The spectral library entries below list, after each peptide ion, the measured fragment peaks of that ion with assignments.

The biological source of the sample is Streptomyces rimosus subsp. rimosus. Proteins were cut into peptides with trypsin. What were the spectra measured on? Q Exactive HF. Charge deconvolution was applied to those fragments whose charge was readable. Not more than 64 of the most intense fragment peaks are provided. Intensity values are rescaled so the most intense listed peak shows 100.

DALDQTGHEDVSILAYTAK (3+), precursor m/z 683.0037
> 141.066 | 13.4
> 147.113 | 19.4 <y1>
> 157.134 | 14.6
> 159.077 | 79.0 <a2>
> 159.113 | 18.0 <internal VS-CO>
> 173.129 | 14.9
> 175.119 | 36.7
> 186.088 | 15.1
> 187.072 | 59.0 <b2>
> 187.108 | 20.0 <internal VS>
> 187.144 | 14.3
> 199.181 | 11.4
> 201.124 | 18.6 <y2-NH3>
> 213.087 | 10.7
> 215.140 | 16.5
> 217.082 | 16.0
> 218.151 | 21.4 <y2>
> 228.135 | 12.5
> 229.119 | 12.6 <internal LD>
> 237.136 | 10.4
> 300.156 | 13.2 <b3>
> 312.155 | 12.1
> 319.198 | 35.1 <y3>
> 344.182 | 14.7
> 441.201 | 11.4
> 446.236 | 17.3
> 472.289 | 14.1
> 530.332 | 14.8
> 545.308 | 24.0
> 553.300 | 53.9 <y5>
> 581.791 | 17.0
> 616.345 | 25.3
> 629.318 | 27.6
> 659.375 | 10.3
> 666.385 | 56.6 <y6>
> 673.851 | 17.2 <y12^2>
> 686.360 | 10.6
> 687.377 | 26.4
> 716.394 | 100.0
> 779.470 | 14.4 <y7>
> 803.406 | 15.5
> 863.464 | 71.9
> 866.506 | 32.4 <y8>
> 906.428 | 10.1 <b17-H2O^2>
> 963.516 | 24.7
> 964.511 | 52.0
> 988.489 | 10.0
> 1043.608 | 14.5
> 1061.529 | 13.3
> 1064.462 | 14.5
> 1079.539 | 39.9
> 1080.582 | 15.4
> 1082.449 | 32.7 <b10>
> 1129.669 | 19.3
> 1180.586 | 43.0
> 1195.563 | 14.4
> 1209.641 | 19.0 <y11>
> 1250.535 | 16.1 <b12-H2O>
> 1267.617 | 32.5
> 1268.573 | 10.3
> 1504.763 | 22.1 <y14>
> 1615.806 | 32.2 <y15-NH3>
> 1747.856 | 59.5 <y16>
> 1860.937 | 28.5 <y17>
Est. probability: 0.99

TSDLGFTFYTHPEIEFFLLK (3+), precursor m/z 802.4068
> 171.077 | 16.9 <b2-H2O>
> 175.120 | 7.9
> 177.102 | 4.6
> 189.088 | 20.1 <b2>
> 201.124 | 22.0 <internal DL-CO>
> 221.129 | 6.2 <internal FT-CO>
> 227.103 | 5.8 <internal PE>
> 229.119 | 8.3 <internal DL>
> 239.115 | 5.9 <internal TH>
> 249.124 | 9.3 <internal FT>
> 260.198 | 23.4 <y2>
> 272.174 | 8.5
> 286.105 | 58.1 <b3-H2O>
> 286.139 | 11.4 <internal DLG>
> 288.135 | 8.1 <internal GFT-H2O>
> 304.115 | 73.0 <b3>
> 306.145 | 9.2 <internal GFT>
> 340.188 | 5.7 <internal PEI>
> 373.283 | 9.4 <y3>
> 389.203 | 9.9
> 435.205 | 6.3
> 456.207 | 6.6 <b5-H2O>
> 469.234 | 5.1 <internal PEIE>
> 474.221 | 4.8 <b5>
> 519.246 | 8.6 <internal EIEF>
> 520.350 | 6.2 <y4>
> 520.816 | 7.4
> 541.360 | 7.2
> 588.292 | 5.1
> 603.284 | 5.3 <b6-H2O>
> 616.293 | 8.1
> 667.420 | 8.1 <y5>
> 735.355 | 4.6
> 759.386 | 6.0
> 763.364 | 9.5 <internal PEIEFF>
> 826.388 | 7.4
> 836.375 | 7.5
> 854.386 | 13.4
> 876.456 | 12.8
> 909.552 | 6.1 <y7>
> 989.517 | 7.1
> 1017.476 | 5.7
> 1114.557 | 4.8
> 1135.645 | 100.0 <y9>
> 1254.698 | 9.3 <y10-H2O>
> 1265.582 | 7.0
> 1272.703 | 34.5 <y10>
> 1322.614 | 6.1
> 1373.749 | 23.1 <y11>
> 1412.659 | 10.6
> 1469.680 | 14.2
> 1488.833 | 8.5
> 1536.802 | 10.3
> 1536.813 | 12.1 <y12>
> 1616.750 | 16.0
> 1683.882 | 18.6 <y13>
> 1729.828 | 10.7
> 1784.930 | 21.8 <y14>
> 1842.917 | 5.0
> 1932.008 | 11.5 <y15>
> 1971.007 | 7.3 <y16-H2O>
> 1989.021 | 39.4 <y16>
> 2102.114 | 7.4 <y17>
> 2217.138 | 7.0 <y18>
Est. probability: 0.99

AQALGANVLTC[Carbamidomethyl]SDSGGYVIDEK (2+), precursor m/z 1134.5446
> 175.119 | 5.5
> 183.077 | 7.3 <b2-NH3>
> 200.104 | 49.4 <b2>
> 219.080 | 4.5
> 242.150 | 5.3 <internal ALG>
> 243.110 | 6.1 <internal GAN>
> 254.115 | 4.8 <b3-NH3>
> 258.147 | 11.0 <y2-H2O>
> 271.141 | 76.7 <b3>
> 276.156 | 22.7 <y2>
> 313.186 | 14.9 <internal QAL>
> 342.178 | 11.0 <internal GANV>
> 353.182 | 8.3
> 356.232 | 6.7 <a4>
> 384.228 | 10.5 <b4>
> 391.184 | 30.6 <y3>
> 396.227 | 5.5
> 410.243 | 4.8
> 424.219 | 11.2 <b5-NH3>
> 438.236 | 6.9
> 441.250 | 4.7 <b5>
> 455.263 | 10.1
> 504.269 | 32.9 <y4>
> 509.270 | 12.8
> 512.284 | 8.8 <b6>
> 526.299 | 10.2
> 581.306 | 8.1
> 603.338 | 19.5 <y5>
> 609.301 | 16.9 <b7-NH3>
> 626.331 | 7.9 <b7>
> 637.341 | 4.4
> 680.376 | 5.4
> 690.363 | 4.5
> 708.369 | 13.4 <b8-NH3>
> 725.399 | 26.2 <b8>
> 766.397 | 8.7 <y6>
> 823.420 | 9.7 <y7>
> 826.312 | 4.4
> 838.487 | 4.6 <b9>
> 870.415 | 9.1
> 880.446 | 23.8 <y8>
> 927.358 | 5.7
> 967.476 | 39.3 <y9>
> 1040.444 | 8.1
> 1082.507 | 11.6 <y10>
> 1103.045 | 9.3
> 1154.511 | 15.2
> 1156.038 | 7.2
> 1169.539 | 30.0 <y11>
> 1230.588 | 5.6
> 1268.560 | 4.5
> 1329.567 | 45.1 <y12>
> 1412.619 | 7.0 <y13-H2O>
> 1430.616 | 93.1 <y13>
> 1525.693 | 7.0 <y14-H2O>
> 1543.700 | 100.0 <y14>
> 1578.753 | 5.8
> 1642.776 | 13.9 <y15>
> 1756.813 | 33.4 <y16>
> 1827.844 | 14.9 <y17>
> 1884.873 | 22.0 <y18>
> 1997.956 | 5.6 <y19>
> 2249.135 | 6.5
> 2268.079 | 30.4 <p>
Est. probability: 0.99